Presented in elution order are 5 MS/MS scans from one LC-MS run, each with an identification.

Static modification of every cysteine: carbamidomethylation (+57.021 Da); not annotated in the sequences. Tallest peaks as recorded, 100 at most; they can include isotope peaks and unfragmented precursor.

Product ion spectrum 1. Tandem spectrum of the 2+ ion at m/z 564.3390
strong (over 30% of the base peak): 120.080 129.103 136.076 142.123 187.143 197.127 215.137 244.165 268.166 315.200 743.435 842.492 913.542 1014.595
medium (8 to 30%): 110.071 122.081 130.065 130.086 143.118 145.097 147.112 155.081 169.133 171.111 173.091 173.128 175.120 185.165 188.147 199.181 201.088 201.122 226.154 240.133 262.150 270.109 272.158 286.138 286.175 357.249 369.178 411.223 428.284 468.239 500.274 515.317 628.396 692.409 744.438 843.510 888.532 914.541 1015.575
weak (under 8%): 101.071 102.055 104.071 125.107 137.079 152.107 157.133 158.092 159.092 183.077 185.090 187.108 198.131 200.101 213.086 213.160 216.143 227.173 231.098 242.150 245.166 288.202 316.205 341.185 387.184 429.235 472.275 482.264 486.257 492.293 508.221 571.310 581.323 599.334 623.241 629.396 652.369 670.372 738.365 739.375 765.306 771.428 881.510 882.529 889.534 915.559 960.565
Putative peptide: ITAVDLSLAPK (prob. 99%)
Modified residues: none
Calculated monoisotopic mass: 1126.6598 Da
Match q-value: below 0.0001
Precursor neutral mass: 1126.663 Da
Annotation: y1-H2O = 129.103, y1-NH3 = 130.086, internal AV-CO = 143.118, internal TA-CO = 145.097, y1 = 147.112, internal TA-H2O = 155.081, internal AV = 171.111, internal TA = 173.091, internal LS-CO = 173.128, a2 = 187.143, a2 13C = 188.147, b2-H2O = 197.127, b2-H2O 13C = 198.131, internal LS = 201.122, b2 = 215.137, b2 13C = 216.143, y2-H2O = 226.154, y2 = 244.165, y2 13C = 245.166, b3-H2O = 268.166, internal TAV = 272.158, internal AVD = 286.138, b3 = 286.175, y3 = 315.200, y3 13C = 316.205, internal TAVD = 387.184, y4 = 428.284, internal DLSL = 429.235, a5 = 472.275, b5-H2O = 482.264, b5 = 500.274, y5 = 515.317, y6 = 628.396, y6 13C = 629.396, y7 = 743.435, y7 13C = 744.438, y8 = 842.492, y9 = 913.542, y9 13C = 914.541, y10 = 1014.595

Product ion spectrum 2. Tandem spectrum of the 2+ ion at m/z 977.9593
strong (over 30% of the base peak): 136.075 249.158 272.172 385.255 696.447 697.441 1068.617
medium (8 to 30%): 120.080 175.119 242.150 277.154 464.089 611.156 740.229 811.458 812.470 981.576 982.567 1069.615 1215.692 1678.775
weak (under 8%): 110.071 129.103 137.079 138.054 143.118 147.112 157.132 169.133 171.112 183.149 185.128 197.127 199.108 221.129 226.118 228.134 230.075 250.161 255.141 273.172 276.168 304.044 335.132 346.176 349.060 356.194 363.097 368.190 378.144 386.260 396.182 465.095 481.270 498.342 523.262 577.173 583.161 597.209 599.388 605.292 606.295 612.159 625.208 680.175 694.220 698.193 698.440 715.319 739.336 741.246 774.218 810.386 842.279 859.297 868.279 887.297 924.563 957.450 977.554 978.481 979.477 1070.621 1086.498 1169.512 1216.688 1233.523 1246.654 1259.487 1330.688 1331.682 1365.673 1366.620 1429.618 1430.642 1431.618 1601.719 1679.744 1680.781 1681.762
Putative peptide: GIAIGNPVM[Oxidation]EFATDFNSR (prob. 90%)
Modified residues: oxidation on M9
Calculated monoisotopic mass: 1953.9255 Da
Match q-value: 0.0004
Precursor neutral mass: 1953.904 Da
Annotation: imm F = 120.080, a2 = 143.118, b2 = 171.112, y1 = 175.119, b3 = 242.150, y4 = 523.262, y12++ = 715.319, y6 = 739.336, y7 = 810.386, y8 = 957.450, y9 = 1086.498, y10 = 1233.523, y12 = 1429.618

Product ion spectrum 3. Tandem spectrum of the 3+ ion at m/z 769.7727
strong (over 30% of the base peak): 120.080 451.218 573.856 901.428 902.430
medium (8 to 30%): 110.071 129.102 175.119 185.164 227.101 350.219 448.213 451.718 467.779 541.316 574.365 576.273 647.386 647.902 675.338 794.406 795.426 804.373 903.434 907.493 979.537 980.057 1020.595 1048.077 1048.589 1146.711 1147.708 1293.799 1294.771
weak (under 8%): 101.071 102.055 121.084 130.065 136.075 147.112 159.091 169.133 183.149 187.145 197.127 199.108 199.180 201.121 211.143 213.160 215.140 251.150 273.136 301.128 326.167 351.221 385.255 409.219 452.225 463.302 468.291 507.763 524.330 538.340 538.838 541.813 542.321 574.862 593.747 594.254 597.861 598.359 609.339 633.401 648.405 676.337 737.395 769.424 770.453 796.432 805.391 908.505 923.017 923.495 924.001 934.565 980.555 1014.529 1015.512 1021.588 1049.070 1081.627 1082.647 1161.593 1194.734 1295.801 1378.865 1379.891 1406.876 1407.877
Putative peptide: VLHLVRPFLAFLPEVQSADR (prob. 99%)
Modified residues: none
Calculated monoisotopic mass: 2306.2899 Da
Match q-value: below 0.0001
Precursor neutral mass: 2306.296 Da
Annotation: imm Q = 101.071, imm E = 102.055, imm H = 110.071, imm F = 120.080, imm F 13C = 121.084, y1 = 175.119, internal LP-CO = 183.149, a2 = 185.164, internal PE-CO = 199.108, internal LP = 211.143, b2 = 213.160, internal PE = 227.101, internal LH = 251.150, b3 = 350.219, b3 13C = 351.221, y4 = 448.213, y8++ = 451.218, y8++ 13C = 451.718, b4 = 463.302, y9++ = 507.763, b9++ = 538.340, b9++ 13C = 538.838, b10++ = 573.856, y5 = 576.273, b11++ = 647.386, y6 = 675.338, y6 13C = 676.337, y14++ = 795.426, y7 = 804.373, y8 = 901.428, y8 13C = 902.430, y8 13C2 = 903.434, y16++ = 923.017, y17++ = 979.537, y9 = 1014.529, y18++ = 1048.077, b10 = 1146.711, b10 13C = 1147.708, y10 = 1161.593, b11 = 1293.799, a12 = 1378.865, b12 = 1406.876, b12 13C = 1407.877

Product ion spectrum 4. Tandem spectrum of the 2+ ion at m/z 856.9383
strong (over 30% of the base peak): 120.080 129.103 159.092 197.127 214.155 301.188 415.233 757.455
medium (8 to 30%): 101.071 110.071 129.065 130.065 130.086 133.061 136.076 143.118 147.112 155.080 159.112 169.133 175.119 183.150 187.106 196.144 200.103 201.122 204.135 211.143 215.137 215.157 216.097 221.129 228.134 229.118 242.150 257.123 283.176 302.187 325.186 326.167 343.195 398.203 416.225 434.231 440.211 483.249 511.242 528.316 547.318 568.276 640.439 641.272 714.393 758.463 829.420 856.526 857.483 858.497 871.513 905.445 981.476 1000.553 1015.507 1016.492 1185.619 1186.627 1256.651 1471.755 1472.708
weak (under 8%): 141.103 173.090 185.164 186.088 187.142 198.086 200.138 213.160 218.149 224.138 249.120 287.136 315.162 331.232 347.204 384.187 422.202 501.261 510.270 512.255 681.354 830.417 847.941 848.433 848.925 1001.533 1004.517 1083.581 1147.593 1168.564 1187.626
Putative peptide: QITNAGLWDWLNPGK (prob. 99%)
Modified residues: none
Calculated monoisotopic mass: 1711.8682 Da
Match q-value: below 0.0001
Precursor neutral mass: 1711.862 Da
Annotation: a1 = 101.071, internal AG = 129.065, y1-H2O = 129.103, y1-NH3 = 130.086, y1 = 147.112, internal PG = 155.080, imm W = 159.092, internal NA = 186.088, y2-NH3 = 187.106, internal TN-H2O = 198.086, internal LN-CO = 200.138, y2 = 204.135, a2 = 214.155, a2 13C = 215.157, internal TN = 216.097, b2-H2O = 224.138, internal LN = 228.134, b2 = 242.150, y3-H2O = 283.176, internal TNA = 287.136, y3 = 301.188, b3-H2O = 325.186, b3-NH3 = 326.167, b3 = 343.195, y4-NH3 = 398.203, y4 = 415.233, b4-NH3 = 440.211, b5-H2O = 510.270, b5-NH3 = 511.242, y5 = 528.316, b6-NH3 = 568.276, b7-NH3 = 681.354, y6 = 714.393, y7 = 829.420, y7 13C = 830.417, p-H2O++ = 847.941, b9-H2O = 981.476, y8 = 1015.507, b10-NH3 = 1168.564, y10 = 1185.619, y10 13C = 1186.627, y10 13C2 = 1187.626, y11 = 1256.651, y13 = 1471.755

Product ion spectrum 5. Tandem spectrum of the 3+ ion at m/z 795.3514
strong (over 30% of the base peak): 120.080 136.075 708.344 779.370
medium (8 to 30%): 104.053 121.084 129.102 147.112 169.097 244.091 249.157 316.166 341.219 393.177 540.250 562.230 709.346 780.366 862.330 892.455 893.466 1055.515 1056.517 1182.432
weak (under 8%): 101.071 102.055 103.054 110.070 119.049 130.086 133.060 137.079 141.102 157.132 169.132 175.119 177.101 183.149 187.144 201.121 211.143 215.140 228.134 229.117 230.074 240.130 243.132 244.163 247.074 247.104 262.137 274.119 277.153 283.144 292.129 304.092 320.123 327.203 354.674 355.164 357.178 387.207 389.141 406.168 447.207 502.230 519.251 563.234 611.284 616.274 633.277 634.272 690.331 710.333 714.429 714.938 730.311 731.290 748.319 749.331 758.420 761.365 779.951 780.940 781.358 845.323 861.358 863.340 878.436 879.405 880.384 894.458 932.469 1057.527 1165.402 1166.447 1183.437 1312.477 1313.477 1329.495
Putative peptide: QYNLDNMMDGFYIAPAFMDK (prob. 99%)
Modified residues: none
Calculated monoisotopic mass: 2383.0323 Da
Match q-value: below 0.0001
Precursor neutral mass: 2383.032 Da
Annotation: a1 = 101.071, imm M = 104.053, imm F = 120.080, imm F 13C = 121.084, y1-H2O = 129.102, y1-NH3 = 130.086, imm Y = 136.075, imm Y 13C = 137.079, internal AP-CO = 141.102, y1 = 147.112, internal AP = 169.097, internal LD-CO = 201.121, internal NL = 228.134, internal LD = 229.117, internal DN = 230.074, internal APA = 240.130, internal MD = 247.074, internal YI-CO = 249.157, y2 = 262.137, b2-H2O = 274.119, internal YI = 277.153, b2 = 292.129, internal MDG = 304.092, internal DGF = 320.123, y6++ = 354.674, b3-NH3 = 389.141, y3 = 393.177, b3 = 406.168, b4-NH3 = 502.230, b4 = 519.251, y4 = 540.250, internal PAFMD = 562.230, internal PAFMD 13C = 563.234, y5 = 611.284, b5-H2O = 616.274, b5 = 634.272, y6-H2O = 690.331, y6 = 708.344, y6 13C = 709.346, b6-H2O = 730.311, b6-NH3 = 731.290, b6 = 748.319, y7-H2O = 761.365, y7 = 779.370, b7-H2O = 861.358, b7-NH3 = 862.330, b7-NH3 13C = 863.340, y8 = 892.455, y8 13C = 893.466, y9 = 1055.515, y9 13C = 1056.517, y9 13C2 = 1057.527, b10-NH3 = 1165.402, b10 = 1182.432, b10 13C = 1183.437, b11-NH3 = 1312.477, b11-NH3 13C = 1313.477, b11 = 1329.495

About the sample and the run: The biological source of the sample is Arabidopsis thaliana. Percoll-gradient nuclei isolation from seedlings; nuclear proteins stacked in SDS-PAGE gel, in-gel trypsin digestion; nanoAcquity nanoLC coupled to Q Exactive Plus, data-dependent acquisition, label-free XIC quantification (Proline). Conditions of this sample: strain: Col-0; material: seedling nuclei; time: 15-day-old seedlings; medium: MS medium with 1% sucrose; extract: nuclear protein extract. Digestion of the proteins employed trypsin. Data acquired on Q Exactive Plus.